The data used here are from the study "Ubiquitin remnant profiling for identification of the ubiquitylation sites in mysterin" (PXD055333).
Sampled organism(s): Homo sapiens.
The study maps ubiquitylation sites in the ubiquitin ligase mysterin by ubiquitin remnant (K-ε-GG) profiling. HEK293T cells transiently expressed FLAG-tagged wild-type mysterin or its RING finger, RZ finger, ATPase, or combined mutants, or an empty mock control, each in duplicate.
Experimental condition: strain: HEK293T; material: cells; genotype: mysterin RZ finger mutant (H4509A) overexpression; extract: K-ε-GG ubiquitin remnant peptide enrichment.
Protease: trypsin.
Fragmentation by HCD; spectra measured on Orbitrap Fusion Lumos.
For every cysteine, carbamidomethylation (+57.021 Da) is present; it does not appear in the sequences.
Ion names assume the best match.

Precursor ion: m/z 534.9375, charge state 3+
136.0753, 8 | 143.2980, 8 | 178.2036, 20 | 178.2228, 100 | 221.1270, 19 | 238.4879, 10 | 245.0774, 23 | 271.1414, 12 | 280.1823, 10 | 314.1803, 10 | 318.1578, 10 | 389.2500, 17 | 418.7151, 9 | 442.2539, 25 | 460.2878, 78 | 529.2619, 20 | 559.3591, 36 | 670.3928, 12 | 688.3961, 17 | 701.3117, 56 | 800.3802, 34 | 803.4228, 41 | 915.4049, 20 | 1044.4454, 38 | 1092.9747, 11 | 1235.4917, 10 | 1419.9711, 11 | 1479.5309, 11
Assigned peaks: 389.2500 (y2), 460.2878 (y3), 559.3591 (y4), 280.1823 (y4(2+)), 688.3961 (y5), 803.4228 (y6), 529.2619 (b5), 701.3117 (b7), 800.3802 (b8), 915.4049 (b9), 1044.4454 (b10), 670.3928 (y5-18), 245.0774 (internal-DE), 314.1803 (internal-AK[GG])
Best match: KGDEVDGVDEVAK[GG]K, probability 0.90 or KGDEVDGVDEVAKK[GG], probability 0.05
The fragments leave the site open.
Calculated monoisotopic mass: 1601.7897 Da
Mass error: +0.6 ppm
Cleavages seen: 7 of 13
Species: Homo sapiens